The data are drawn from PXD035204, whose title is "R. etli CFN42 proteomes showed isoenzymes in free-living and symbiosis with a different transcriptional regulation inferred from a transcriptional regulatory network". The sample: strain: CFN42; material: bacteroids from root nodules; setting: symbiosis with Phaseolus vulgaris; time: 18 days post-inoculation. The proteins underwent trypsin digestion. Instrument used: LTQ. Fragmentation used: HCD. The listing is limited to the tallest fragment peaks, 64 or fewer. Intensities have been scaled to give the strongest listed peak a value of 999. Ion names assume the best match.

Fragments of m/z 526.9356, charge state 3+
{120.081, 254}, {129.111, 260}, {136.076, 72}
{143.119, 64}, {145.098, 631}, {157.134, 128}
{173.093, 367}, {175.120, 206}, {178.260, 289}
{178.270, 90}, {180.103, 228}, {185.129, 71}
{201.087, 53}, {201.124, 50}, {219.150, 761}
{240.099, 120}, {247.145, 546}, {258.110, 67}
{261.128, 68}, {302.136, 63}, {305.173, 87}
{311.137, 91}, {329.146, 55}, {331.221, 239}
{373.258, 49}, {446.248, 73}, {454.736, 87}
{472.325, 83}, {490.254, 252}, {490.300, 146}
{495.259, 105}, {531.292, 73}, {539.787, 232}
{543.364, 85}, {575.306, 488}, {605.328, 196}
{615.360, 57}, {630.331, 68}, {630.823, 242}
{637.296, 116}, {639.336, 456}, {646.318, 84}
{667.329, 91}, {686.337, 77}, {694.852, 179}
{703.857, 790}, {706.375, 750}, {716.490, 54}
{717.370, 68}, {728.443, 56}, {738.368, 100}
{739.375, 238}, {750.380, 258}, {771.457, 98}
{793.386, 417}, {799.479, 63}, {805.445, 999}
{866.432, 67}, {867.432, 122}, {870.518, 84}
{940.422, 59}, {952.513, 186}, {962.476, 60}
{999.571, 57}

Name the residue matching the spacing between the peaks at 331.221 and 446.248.
gap=115.027; residue=aspartate (D); residue mass=115.027

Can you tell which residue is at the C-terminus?
R (arginine).

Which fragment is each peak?
  136.08 imm(Y)
  145.10 a2+
  173.09 b2+
  175.12 y1+
  302.14 b3+
  311.14 internal AEQ-H2O
  329.15 internal AEQ
  331.22 y2+
  446.25 y3+
  454.74 y7++
  490.25 y8++
  539.79 y9++
  575.31 y10++
  630.33 y11-H2O++
  630.82 y11-NH3++
  639.34 y11++
  694.85 y12-H2O++
  703.86 y12++
  739.38 y13++
  962.48 y8-NH3+

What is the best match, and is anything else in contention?
TAEQAVAAYLDDRR
Est. probability: 0.99
Probably mixed in: VFVTDLTTR (2+), giving b2+ 247.15, y4+ 490.30, y5+ 605.33, y6+ 706.38, y7+ 805.45, y8+ 952.51